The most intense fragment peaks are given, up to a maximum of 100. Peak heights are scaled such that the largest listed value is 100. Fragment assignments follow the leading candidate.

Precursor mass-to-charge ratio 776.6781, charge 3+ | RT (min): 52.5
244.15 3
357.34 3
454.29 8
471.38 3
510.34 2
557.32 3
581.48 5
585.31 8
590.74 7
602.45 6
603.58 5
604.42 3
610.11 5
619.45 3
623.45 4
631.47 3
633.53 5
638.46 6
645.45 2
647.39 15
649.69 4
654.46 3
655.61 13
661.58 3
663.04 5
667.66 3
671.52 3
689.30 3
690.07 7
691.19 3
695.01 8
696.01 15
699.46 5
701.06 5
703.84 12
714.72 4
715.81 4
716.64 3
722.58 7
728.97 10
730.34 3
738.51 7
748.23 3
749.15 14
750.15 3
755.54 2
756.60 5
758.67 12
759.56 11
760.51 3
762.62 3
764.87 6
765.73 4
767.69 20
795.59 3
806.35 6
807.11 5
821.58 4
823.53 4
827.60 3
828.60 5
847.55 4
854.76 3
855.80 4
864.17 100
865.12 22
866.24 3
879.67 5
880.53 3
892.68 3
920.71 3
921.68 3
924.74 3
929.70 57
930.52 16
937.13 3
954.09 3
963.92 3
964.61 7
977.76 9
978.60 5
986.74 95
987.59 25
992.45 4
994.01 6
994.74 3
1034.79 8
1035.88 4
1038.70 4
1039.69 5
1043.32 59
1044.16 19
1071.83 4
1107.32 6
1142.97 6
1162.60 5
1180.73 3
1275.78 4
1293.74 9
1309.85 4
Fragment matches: y10 = 1162.60 | y13^2+ +YDG = 749.15 | y15^2+ +ND = 864.17 | y16^2+ +M = 929.70 | y17^2+ +N = 986.74 | y18^2+ +L = 1043.32 | y18^3+ = 696.01 | y19^3+ +V = 728.97 | b3 +SGV = 244.15 | b4 +L = 357.34 | b5 +N = 471.38 | y6-NH3 = 647.39 | y17-H2O^2+ or y17-NH3^2+ = 977.76
Proposed sequence: SGVLNMNDYDGN[+0.9840]GYYFNAGKK, moderate, 75% / SGVLNMNDYDGNGYYFN[+0.9840]AGKK, very low, 15%
Localization is not certain.

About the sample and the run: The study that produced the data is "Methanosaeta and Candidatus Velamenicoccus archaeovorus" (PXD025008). Sample details: run type: fraction series; organism: Methanosaeta and Candidatus Velamenicoccus archaeovorus (enrichment culture); material: cells; medium: methanogenic medium with limonene as carbon source; fraction: gel slice 10. The protease used was trypsin. MS2 spectra: CID, acquired on LTQ Orbitrap Velos. Fragment tolerance: 0.5 m/z.